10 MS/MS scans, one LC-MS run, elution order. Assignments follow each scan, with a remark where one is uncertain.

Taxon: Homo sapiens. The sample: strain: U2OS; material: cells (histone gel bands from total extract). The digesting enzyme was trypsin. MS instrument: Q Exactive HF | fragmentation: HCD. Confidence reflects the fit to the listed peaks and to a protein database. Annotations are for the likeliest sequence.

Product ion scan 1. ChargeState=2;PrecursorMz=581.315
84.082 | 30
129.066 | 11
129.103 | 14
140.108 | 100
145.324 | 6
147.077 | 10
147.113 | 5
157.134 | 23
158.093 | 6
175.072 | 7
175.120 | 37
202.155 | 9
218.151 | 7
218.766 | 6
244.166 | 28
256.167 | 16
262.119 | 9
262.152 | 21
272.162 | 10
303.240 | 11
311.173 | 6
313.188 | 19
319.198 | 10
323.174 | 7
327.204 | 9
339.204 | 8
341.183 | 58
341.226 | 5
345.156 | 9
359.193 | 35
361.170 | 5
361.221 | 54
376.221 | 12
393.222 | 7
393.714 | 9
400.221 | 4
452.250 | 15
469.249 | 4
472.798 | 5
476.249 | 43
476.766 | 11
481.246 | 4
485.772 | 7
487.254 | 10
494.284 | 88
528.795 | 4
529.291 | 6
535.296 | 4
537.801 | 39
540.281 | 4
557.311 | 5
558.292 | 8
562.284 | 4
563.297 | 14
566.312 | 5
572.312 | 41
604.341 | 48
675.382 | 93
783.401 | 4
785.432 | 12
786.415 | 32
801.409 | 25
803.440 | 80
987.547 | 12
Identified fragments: 175.120 (y1 +R), 262.152 (y2 +S), 361.221 (y3 +V), 476.249 (y4 +D), 604.341 (y5 +K), 675.382 (y6 +A), 803.440 (y7 +Q), 494.284 (y8(2+) +K(+56.03)), 537.801 (y9(2+) +S), 175.072 (b2 +SS), 359.193 (b3 +K(+56.03)), 487.254 (b4 +Q), 558.292 (b5 +A), 801.409 (b7 +KD), 158.093 (y1-NH3), 785.432 (y7-H2O), 786.415 (y7-NH3), 393.222 (y7-H2O(2+)), 393.714 (y7-NH3(2+)), 485.772 (y8-NH3(2+)), 528.795 (y9-H2O(2+)), 529.291 (y9-NH3(2+)), 341.183 (b3-H2O), 540.281 (b5-H2O), 783.401 (b7-H2O), 147.077 (a2), 572.312 (p-H2O(2+)), 244.166 (internal-SK(+56.03)-CO), 272.162 (internal-SK(+56.03)), 313.188 (internal-K(+56.03)Q), 400.221 (internal-SK(+56.03)Q), 84.082 (K-NH3 immonium)
What it could be:
1. SSK(+56.03)QAKDVSR, probable

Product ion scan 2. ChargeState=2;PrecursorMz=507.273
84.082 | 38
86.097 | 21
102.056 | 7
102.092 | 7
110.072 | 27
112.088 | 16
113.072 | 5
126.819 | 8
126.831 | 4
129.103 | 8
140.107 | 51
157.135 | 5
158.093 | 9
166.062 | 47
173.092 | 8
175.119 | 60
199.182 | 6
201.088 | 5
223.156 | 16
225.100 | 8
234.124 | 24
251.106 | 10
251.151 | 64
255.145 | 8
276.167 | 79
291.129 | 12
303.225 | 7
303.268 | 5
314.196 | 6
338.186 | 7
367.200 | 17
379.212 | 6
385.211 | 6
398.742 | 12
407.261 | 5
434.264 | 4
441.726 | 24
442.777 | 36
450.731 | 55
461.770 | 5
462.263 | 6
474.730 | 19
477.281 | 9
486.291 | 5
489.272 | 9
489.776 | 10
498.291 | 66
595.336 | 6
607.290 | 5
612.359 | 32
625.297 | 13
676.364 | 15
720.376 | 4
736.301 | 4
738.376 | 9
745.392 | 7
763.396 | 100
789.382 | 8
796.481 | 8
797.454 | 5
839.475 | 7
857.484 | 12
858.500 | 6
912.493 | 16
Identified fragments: 175.119 (y1 +R), 276.167 (y2 +T), 676.364 (y5 +TK(+56.03)D), 763.396 (y6 +S), 450.731 (y7(2+) +H), 251.151 (b2 +IH), 338.186 (b3 +S), 738.376 (b6 +TK(+56.03)D), 158.093 (y1-NH3), 745.392 (y6-H2O), 441.726 (y7-H2O(2+)), 720.376 (b6-H2O), 223.156 (a2), 225.100 (internal-HS), 86.097 (L/I immonium), 110.072 (H immonium), 112.088 (R-NH3 immonium)
What it could be:
1. IHSTK(+56.03)DTR, probable

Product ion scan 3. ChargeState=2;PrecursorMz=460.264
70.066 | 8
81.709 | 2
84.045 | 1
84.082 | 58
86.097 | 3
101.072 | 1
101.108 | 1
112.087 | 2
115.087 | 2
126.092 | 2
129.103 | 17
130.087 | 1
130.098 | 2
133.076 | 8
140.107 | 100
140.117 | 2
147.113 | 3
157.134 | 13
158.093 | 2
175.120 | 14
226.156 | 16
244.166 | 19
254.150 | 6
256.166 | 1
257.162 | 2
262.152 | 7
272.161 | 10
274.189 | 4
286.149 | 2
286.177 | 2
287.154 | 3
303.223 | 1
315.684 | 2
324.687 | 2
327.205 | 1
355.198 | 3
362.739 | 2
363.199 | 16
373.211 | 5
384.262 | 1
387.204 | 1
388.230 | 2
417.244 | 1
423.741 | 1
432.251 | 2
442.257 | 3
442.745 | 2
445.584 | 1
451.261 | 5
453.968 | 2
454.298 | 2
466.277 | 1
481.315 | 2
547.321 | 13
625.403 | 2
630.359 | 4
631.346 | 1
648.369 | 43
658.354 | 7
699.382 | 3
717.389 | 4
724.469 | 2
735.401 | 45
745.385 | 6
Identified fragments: 175.120 (y1 +R), 262.152 (y2 +S), 363.199 (y3 +T), 547.321 (y4 +K(+56.03)), 648.369 (y5 +T), 324.687 (y5(2+)), 735.401 (y6 +S), 272.161 (b2 +K(+56.03)S), 373.211 (b3 +T), 158.093 (y1-NH3), 630.359 (y5-H2O), 631.346 (y5-NH3), 315.684 (y5-H2O(2+)), 717.389 (y6-H2O), 254.150 (b2-H2O), 355.198 (b3-H2O), 157.134 (a1), 244.166 (a2), 451.261 (p-H2O(2+)), 286.177 (internal-TK(+56.03)), 112.087 (R-NH3 immonium)
What it could be:
1. K(+56.03)STK(+56.03)TSR, probable

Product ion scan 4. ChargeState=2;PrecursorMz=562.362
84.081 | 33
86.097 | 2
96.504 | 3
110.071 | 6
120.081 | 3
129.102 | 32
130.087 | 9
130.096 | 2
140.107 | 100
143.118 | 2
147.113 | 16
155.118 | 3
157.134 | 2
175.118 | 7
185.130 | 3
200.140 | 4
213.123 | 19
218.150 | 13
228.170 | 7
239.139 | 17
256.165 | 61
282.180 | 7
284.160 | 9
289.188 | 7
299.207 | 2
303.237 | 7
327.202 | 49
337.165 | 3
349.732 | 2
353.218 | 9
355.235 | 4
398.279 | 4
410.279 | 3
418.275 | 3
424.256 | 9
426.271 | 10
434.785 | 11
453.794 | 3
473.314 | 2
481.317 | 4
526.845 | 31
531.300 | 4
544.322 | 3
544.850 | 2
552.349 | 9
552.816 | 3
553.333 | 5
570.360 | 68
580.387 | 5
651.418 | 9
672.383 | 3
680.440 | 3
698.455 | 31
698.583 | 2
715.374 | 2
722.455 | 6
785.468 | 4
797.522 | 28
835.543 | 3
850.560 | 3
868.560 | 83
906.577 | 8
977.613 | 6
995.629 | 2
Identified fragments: 147.113 (y1 +K), 218.150 (y2 +A), 289.188 (y3 +A), 570.360 (y5 +PK(+56.03)), 698.455 (y6 +K), 349.732 (y6(2+)), 797.522 (y7 +V), 868.560 (y8 +A), 434.785 (y8(2+)), 526.845 (y9(2+) +K(+56.03)), 256.165 (b2 +AK(+56.03)), 327.202 (b3 +A), 426.271 (b4 +V), 651.418 (b6 +KP), 835.543 (b7 +K(+56.03)), 418.275 (b7(2+)), 906.577 (b8 +A), 453.794 (b8(2+)), 977.613 (b9 +A), 129.102 (y1-H2O), 130.087 (y1-NH3), 200.140 (y2-H2O), 553.333 (y5-NH3), 239.139 (b2-NH3), 228.170 (a2), 299.207 (a3), 398.279 (a4), 282.180 (internal-PK(+56.03)), 353.218 (internal-PK(+56.03)A), 355.235 (internal-K(+56.03)AV), 410.279 (internal-KPK(+56.03)), 424.256 (internal-PK(+56.03)AA), 84.081 (K-NH3 immonium)
What it could be:
1. AK(+56.03)AVKPK(+56.03)AAK, probable

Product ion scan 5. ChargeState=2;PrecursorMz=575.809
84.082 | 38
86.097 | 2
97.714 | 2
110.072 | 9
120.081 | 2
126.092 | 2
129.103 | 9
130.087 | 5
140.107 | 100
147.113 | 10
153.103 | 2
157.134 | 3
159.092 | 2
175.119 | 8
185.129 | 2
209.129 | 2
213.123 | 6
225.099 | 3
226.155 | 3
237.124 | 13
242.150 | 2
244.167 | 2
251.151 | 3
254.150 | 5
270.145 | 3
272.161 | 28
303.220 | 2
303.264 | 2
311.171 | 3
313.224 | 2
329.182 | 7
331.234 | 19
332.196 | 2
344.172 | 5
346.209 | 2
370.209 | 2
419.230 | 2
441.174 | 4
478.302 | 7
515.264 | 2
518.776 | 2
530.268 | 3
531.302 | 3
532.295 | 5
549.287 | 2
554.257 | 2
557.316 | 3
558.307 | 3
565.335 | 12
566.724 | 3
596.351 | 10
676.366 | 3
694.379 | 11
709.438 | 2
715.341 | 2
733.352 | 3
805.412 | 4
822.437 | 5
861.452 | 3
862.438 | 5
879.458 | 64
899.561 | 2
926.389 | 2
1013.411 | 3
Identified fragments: 147.113 (y1 +K), 331.234 (y2 +K(+56.03)), 478.302 (y3 +F), 565.335 (y4 +S), 694.379 (y5 +E), 822.437 (y6 +Q), 879.458 (y7 +G), 532.295 (y8(2+) +K(+56.03)), 272.161 (b2 +SK(+56.03)), 329.182 (b3 +G), 129.103 (y1-H2O), 130.087 (y1-NH3), 313.224 (y2-H2O), 676.366 (y5-H2O), 805.412 (y6-NH3), 861.452 (y7-H2O), 862.438 (y7-NH3), 254.150 (b2-H2O), 311.171 (b3-H2O), 244.167 (a2), 242.150 (internal-K(+56.03)G), 332.196 (internal-FK(+56.03)), 370.209 (internal-K(+56.03)GQ), 419.230 (internal-SFK(+56.03)), 84.082 (K-NH3 immonium), 120.081 (F immonium)
What it could be:
1. SK(+56.03)GQESFK(+56.03)K, probable

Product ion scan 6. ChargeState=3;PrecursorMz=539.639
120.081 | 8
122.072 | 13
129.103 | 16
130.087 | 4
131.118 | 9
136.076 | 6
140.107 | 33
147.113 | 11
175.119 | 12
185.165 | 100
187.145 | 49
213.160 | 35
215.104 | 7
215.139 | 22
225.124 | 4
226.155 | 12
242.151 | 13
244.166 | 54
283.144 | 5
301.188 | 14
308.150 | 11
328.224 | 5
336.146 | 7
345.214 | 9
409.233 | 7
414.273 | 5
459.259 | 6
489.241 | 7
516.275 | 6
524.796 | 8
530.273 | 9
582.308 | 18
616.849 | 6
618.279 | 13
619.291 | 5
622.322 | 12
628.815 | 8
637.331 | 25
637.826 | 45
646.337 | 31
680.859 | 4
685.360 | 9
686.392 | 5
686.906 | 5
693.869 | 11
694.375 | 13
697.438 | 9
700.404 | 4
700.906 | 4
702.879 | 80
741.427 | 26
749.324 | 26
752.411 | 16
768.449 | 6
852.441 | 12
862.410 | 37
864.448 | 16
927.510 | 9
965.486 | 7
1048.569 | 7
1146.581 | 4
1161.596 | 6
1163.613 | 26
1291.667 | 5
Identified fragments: 147.113 (y1 +K), 244.166 (y2 +P), 345.214 (y3 +T), 459.259 (y4 +N), 622.322 (y5 +Y), 524.796 (y8(2+) +K(+56.03)NK), 1163.613 (y9 +D), 582.308 (y9(2+)), 1291.667 (y10 +Q), 646.337 (y10(2+)), 702.879 (y11(2+) +I), 752.411 (y12(2+) +V), 213.160 (b2 +LV), 129.103 (y1-H2O), 130.087 (y1-NH3), 226.155 (y2-H2O), 516.275 (y8-NH3(2+)), 1146.581 (y9-NH3), 637.331 (y10-H2O(2+)), 637.826 (y10-NH3(2+)), 693.869 (y11-H2O(2+)), 185.165 (a2), 242.151 (internal-IQ), 136.076 (Y immonium), 694.375 (y11-H2O(2+)+i)
What it could be:
1. LVIQDK(+56.03)NKYNTPK, probable

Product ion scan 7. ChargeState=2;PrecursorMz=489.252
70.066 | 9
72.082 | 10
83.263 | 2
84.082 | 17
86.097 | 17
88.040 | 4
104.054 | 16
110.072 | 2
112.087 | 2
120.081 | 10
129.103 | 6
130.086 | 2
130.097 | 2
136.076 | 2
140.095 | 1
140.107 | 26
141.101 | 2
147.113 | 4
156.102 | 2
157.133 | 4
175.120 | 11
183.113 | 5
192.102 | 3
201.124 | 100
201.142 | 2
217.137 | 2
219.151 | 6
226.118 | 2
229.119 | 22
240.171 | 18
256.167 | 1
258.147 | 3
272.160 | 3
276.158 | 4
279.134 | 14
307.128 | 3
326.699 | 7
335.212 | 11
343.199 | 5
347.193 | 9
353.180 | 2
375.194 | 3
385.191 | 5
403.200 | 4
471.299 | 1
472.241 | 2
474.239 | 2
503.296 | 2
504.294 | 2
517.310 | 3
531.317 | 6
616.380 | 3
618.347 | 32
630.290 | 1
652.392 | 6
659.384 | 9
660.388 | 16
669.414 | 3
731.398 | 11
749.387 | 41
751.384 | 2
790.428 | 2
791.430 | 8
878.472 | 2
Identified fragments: 147.113 (y1 +K), 276.158 (y2 +E), 347.193 (y3 +A), 531.317 (y4 +K(+56.03)), 618.347 (y5 +S), 749.387 (y6 +M), 375.194 (y6(2+)), 229.119 (b2 +DL), 129.103 (y1-H2O), 130.086 (y1-NH3), 258.147 (y2-H2O), 88.040 (a1), 201.124 (a2), 256.167 (internal-K(+56.03)A), 272.160 (internal-SK(+56.03)), 343.199 (internal-SK(+56.03)A), 385.191 (internal-MSK(+56.03)-H2O), 403.200 (internal-MSK(+56.03)), 472.241 (internal-SK(+56.03)AE), 474.239 (internal-MSK(+56.03)A), 84.082 (K-NH3 immonium), 86.097 (L/I immonium), 104.054 (M immonium)
What it could be:
1. DLMSK(+56.03)AEK, probable

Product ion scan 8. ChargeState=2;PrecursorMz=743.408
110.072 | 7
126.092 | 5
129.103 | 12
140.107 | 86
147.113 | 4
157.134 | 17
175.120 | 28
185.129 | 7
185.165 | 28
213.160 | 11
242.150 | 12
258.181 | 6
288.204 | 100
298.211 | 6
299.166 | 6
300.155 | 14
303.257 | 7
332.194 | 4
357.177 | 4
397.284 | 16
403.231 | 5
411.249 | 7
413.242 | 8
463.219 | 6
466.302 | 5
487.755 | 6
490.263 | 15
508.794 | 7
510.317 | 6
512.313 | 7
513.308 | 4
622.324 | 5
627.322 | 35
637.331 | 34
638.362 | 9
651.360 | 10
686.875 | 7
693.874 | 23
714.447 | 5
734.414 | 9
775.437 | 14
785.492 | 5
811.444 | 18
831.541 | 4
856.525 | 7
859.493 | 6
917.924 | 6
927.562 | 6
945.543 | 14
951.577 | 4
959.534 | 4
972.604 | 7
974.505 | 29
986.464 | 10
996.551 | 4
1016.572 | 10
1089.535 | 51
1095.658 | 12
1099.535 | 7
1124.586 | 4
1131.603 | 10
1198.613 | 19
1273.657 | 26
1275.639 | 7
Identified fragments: 175.120 (y1 +R), 288.204 (y2 +L), 403.231 (y3 +D), 490.263 (y4 +S), 627.322 (y5 +H), 811.444 (y6 +K(+56.03)), 974.505 (y7 +Y), 487.755 (y7(2+)), 1089.535 (y8 +D), 1273.657 (y9 +K(+56.03)), 637.331 (y9(2+)), 693.874 (y10(2+) +L), 213.160 (b2 +VL), 397.284 (b3 +K(+56.03)), 512.313 (b4 +D), 859.493 (b6 +YK(+56.03)), 996.551 (b7 +H), 1198.613 (b9 +SD), 185.165 (a2), 298.211 (internal-LK(+56.03)), 300.155 (internal-K(+56.03)D), 413.242 (internal-LK(+56.03)D), 463.219 (internal-K(+56.03)DY), 110.072 (H immonium)
What it could be:
1. VLK(+56.03)DYK(+56.03)HSDLR, probable

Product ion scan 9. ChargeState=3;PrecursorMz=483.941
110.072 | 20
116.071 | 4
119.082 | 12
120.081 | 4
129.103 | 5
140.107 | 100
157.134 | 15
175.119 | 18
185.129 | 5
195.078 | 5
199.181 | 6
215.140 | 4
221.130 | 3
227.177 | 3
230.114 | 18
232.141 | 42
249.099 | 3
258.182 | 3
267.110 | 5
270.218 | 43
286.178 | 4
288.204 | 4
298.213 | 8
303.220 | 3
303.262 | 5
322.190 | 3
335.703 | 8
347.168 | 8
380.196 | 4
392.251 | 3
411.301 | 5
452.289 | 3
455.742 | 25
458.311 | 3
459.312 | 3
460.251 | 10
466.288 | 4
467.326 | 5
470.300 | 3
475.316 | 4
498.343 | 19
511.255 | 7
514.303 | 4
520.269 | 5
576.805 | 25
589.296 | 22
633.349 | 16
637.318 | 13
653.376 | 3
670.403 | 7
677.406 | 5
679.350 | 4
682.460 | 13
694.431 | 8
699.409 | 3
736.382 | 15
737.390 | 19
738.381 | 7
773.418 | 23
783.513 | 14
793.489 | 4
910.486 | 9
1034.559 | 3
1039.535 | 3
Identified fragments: 175.119 (y1 +R), 232.141 (y2 +G), 347.168 (y3 +D), 460.251 (y4 +I), 589.296 (y5 +E), 773.418 (y6 +K(+56.03)), 910.486 (y7 +H), 455.742 (y7(2+)), 1039.535 (y8 +E), 520.269 (y8(2+)), 576.805 (y9(2+) +L), 633.349 (y10(2+) +L), 298.213 (b2 +K(+56.03)L), 411.301 (b3 +L), 677.406 (b5 +EH), 511.255 (y8-H2O(2+)), 157.134 (a1), 270.218 (a2), 199.181 (internal-LL-CO), 227.177 (internal-LL), 249.099 (internal-EH-H2O), 267.110 (internal-EH), 322.190 (internal-HK(+56.03)), 380.196 (internal-LEH), 110.072 (H immonium)
What it could be:
1. K(+56.03)LLEHK(+56.03)EIDGR, favoured
2. (+56.03)-KLLEHK(+56.03)EIDGR, outside chance

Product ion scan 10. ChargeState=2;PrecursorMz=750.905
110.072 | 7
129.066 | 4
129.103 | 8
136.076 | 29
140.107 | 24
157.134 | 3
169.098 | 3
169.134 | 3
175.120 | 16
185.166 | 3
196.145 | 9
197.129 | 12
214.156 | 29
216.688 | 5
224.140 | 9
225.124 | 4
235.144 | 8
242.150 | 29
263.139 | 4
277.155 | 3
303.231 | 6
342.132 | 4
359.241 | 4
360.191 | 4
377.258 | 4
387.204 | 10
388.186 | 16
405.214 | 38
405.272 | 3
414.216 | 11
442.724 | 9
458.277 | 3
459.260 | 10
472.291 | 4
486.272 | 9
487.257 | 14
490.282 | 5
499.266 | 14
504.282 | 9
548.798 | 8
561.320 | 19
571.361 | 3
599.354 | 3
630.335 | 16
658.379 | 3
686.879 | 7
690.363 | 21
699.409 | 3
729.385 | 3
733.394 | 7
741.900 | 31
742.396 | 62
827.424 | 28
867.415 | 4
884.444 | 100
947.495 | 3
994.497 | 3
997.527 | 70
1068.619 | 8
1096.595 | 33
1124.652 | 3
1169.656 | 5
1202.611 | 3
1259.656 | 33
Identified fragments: 175.120 (y1 +R), 359.241 (y2 +K(+56.03)), 490.282 (y3 +M), 561.320 (y4 +A), 690.363 (y5 +E), 827.424 (y6 +H), 414.216 (y6(2+)), 884.444 (y7 +G), 442.724 (y7(2+)), 997.527 (y8 +L), 499.266 (y8(2+)), 1096.595 (y9 +V), 548.798 (y9(2+)), 1259.656 (y10 +Y), 630.335 (y10(2+)), 686.879 (y11(2+) +L), 242.150 (b2 +QL), 405.214 (b3 +Y), 504.282 (b4 +V), 867.415 (y7-NH3), 224.140 (b2-H2O), 225.124 (b2-NH3), 387.204 (b3-H2O), 388.186 (b3-NH3), 486.272 (b4-H2O), 487.257 (b4-NH3), 599.354 (b5-H2O), 994.497 (b9-NH3), 214.156 (a2), 741.900 (p-H2O(2+)), 742.396 (p-NH3(2+)), 235.144 (internal-YV-CO), 263.139 (internal-YV), 277.155 (internal-LY), 110.072 (H immonium), 136.076 (Y immonium)
What it could be:
1. QLYVLGHEAMK(+56.03)R, probable